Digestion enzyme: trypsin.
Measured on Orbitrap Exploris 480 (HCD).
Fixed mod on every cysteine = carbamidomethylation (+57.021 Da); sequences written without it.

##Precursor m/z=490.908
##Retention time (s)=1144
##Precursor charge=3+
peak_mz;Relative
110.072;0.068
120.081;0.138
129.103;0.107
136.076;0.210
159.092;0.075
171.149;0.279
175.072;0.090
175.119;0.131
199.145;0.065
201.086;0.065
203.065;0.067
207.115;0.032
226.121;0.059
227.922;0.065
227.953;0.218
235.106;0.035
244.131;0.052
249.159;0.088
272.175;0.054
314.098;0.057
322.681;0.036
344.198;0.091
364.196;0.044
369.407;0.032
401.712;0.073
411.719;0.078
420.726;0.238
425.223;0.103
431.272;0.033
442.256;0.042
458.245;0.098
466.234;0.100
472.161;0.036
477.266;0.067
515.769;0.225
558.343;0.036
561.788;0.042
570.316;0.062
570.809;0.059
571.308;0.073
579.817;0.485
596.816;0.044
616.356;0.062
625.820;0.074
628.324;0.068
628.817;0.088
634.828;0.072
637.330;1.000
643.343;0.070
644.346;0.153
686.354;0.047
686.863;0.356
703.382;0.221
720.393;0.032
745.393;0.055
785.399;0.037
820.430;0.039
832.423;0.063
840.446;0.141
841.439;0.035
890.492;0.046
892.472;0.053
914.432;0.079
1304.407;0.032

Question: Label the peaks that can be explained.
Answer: 175.119 y(1) +R; 431.272 y(4) +AGK; 616.356 y(6) +GQ; 703.382 y(7) +S; 840.446 y(8) +H; 420.726 y(8)(2+); 477.266 y(9)(2+) +I; 570.316 y(10)(2+) +W; 634.828 y(11)(2+) +E; 203.065 b(2) +DS; 686.354 y(7)-17; 411.719 y(8)-18(2+); 561.788 y(10)-17(2+); 625.820 y(11)-18(2+); 314.098 b(3)-18; 175.072 a(2); 110.072 imm H; 159.092 imm W

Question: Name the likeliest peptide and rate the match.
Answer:
  DSEWIHSGQAGKR (99%)

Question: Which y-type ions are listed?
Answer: y1, y4, y6, y7, y8, y9, y10 and y11.

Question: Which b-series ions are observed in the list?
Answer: b2.

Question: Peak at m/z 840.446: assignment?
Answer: Identity of m/z 840.446: y(8) - the last 8 residues (HSGQAGKR), charge 1+.

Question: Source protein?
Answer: CD151 antigen (GW7_12701, G5C8G1, Heterocephalus glaber), residues 611 to 623 (shared; other genes: 2).